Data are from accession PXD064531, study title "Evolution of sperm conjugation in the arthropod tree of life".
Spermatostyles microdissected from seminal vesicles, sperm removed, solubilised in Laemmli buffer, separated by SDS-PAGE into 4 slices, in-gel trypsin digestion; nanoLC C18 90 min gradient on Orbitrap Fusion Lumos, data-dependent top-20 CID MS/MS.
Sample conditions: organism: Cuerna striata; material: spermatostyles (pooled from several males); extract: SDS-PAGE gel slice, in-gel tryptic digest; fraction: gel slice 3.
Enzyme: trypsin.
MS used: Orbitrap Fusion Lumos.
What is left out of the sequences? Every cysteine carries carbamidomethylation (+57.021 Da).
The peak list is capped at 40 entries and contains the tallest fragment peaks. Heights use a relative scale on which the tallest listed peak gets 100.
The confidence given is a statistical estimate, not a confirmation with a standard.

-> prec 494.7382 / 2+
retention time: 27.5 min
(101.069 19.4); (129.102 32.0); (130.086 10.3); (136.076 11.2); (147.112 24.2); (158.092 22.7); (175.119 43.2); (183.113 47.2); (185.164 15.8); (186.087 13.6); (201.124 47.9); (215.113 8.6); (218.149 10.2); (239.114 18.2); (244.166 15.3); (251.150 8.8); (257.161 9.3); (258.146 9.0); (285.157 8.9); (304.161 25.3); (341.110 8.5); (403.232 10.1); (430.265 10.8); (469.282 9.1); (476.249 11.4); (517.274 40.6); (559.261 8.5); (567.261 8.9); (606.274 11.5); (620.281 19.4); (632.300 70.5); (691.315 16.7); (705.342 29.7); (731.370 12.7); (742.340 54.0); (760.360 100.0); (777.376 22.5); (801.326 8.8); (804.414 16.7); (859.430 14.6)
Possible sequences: {"EVQDNVER": 0.99}
Modified residues: none
Share of listed intensity explained: 42%
Bonds covered: 7 of 7
Observed mass: 987.462 Da
Peak labels: y1 +R 175.119 | y2 +E 304.161 | y3 +V 403.232 | y4 +N 517.274 | y5 +D 632.300 | y6 +Q 760.360 | y7 +V 859.430 | y1-NH3 158.092 | a2 201.124